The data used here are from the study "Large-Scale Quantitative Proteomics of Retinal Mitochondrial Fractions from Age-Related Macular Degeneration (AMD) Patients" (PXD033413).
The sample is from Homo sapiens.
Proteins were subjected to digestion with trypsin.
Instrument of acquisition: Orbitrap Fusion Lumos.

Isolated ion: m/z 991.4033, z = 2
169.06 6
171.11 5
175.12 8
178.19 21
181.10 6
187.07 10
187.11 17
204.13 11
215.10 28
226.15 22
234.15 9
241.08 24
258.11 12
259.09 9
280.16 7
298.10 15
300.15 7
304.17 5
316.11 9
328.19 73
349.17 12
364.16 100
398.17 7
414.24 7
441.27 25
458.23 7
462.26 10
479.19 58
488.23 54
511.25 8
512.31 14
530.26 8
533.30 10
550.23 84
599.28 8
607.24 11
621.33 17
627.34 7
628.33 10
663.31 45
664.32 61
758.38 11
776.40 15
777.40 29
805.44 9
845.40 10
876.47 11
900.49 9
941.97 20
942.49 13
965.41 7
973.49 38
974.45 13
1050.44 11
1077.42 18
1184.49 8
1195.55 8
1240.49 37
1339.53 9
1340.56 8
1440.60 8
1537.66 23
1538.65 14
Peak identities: 488.23: y4 | 1077.42: y9 | 1240.49: y10 | 1440.60: y12 | 1537.66: y13 | 187.07: b2 | 316.11: b3 | 169.06: b2-H2O | 298.10: b3-H2O
First choice: EGEEPTVYSDEEEPKDE
Posterior probability: 99%
Mods: none; Intensity explained: 15%; Bonds covered: 7 of 16; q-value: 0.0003; From protein: Membrane-associated progesterone receptor component 1 (PGRMC1, O00264); Observed mass: 1980.792 Da